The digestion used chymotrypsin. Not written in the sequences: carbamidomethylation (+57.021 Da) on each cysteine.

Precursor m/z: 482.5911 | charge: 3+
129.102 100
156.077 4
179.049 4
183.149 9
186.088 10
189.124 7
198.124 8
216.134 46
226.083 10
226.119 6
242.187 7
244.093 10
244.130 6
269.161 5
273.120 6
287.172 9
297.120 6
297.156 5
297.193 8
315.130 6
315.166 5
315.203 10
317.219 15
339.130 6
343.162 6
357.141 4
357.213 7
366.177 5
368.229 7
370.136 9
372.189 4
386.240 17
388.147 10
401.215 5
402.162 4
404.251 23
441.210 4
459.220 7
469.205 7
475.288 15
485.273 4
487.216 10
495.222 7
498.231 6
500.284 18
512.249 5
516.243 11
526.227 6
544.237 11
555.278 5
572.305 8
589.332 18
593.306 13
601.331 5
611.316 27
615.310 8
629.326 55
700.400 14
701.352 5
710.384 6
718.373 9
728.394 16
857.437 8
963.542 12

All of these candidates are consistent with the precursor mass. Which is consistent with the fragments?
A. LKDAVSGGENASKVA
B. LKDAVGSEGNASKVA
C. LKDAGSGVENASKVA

LKDAGSGVENASKVA, listed as C.

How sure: very strong, 98%
Peaks accounted for: {"189.124": "y2", "226.119": "int. SGV-18", "242.187": "b2", "244.093": "int. DAG", "244.130": "int. SGV", "269.161": "int. ASK-18", "273.120": "int. NAS", "287.172": "int. ASK", "297.120": "int. ENA-18", "297.193": "int. SKV-18", "315.130": "int. ENA", "315.166": "b7^2", "315.203": "int. SKV", "317.219": "y3", "343.162": "int. VEN", "357.213": "b3", "372.189": "int. KDAG", "386.240": "y4-18", "401.215": "int. NASK", "402.162": "int. ENAS", "404.251": "y4", "475.288": "y5", "485.273": "b5", "555.278": "b6-17", "572.305": "b6", "589.332": "y6", "601.331": "a7", "611.316": "b7-18", "629.326": "b7", "700.400": "a8", "701.352": "y7-17", "710.384": "b8-18", "718.373": "y7", "728.394": "b8", "857.437": "b9"}